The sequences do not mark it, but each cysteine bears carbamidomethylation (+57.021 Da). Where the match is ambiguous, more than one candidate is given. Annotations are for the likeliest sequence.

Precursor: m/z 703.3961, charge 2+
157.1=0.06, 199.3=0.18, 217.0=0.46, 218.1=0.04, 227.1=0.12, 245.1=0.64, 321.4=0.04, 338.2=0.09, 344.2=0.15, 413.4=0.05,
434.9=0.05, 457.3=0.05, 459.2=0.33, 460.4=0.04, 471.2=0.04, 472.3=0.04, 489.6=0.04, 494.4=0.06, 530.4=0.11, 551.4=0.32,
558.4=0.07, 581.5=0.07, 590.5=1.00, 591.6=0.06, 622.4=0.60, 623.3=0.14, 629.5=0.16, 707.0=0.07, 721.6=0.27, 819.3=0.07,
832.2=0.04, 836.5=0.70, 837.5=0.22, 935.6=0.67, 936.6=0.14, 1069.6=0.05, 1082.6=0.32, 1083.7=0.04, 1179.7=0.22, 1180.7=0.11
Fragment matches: 157.1 = y(1)-H2O, 199.3 = a(2), 227.1 = b(2), 321.4 = y(2)-NH3, 338.2 = y(2), 494.4 = y(4), 551.4 = y(5), 581.5 = y(11)-H2O^2+, 590.5 = y(11)^2+, 622.4 = y(6), 623.3 = y(6) M+1, 721.6 = y(7), 836.5 = y(8), 837.5 = y(8) M+1, 935.6 = y(9), 936.6 = y(9) M+1, 1082.6 = y(10), 1083.7 = y(10) M+1, 1179.7 = y(11), 1180.7 = y(11) M+1
Proposed sequence: LLPFVDVAGGVYR
Est. probability: 99%
PTMs: none
Elemental formula: C67H104N16O17
Error: +0.8 ppm
Cleavages seen: 9 of 12
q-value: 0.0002

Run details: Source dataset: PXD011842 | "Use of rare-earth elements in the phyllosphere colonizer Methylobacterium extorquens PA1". The sample comes from Methylorubrum extorquens PA1. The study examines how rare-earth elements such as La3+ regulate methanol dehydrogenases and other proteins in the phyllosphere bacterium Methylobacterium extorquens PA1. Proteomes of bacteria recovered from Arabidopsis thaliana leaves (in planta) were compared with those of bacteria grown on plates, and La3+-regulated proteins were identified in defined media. The protein sample was treated with trypsin for digestion. Acquisition details: instrument Orbitrap Fusion, fragmentation HCD. Fragment masses are of low resolution, good to about 0.5 m/z.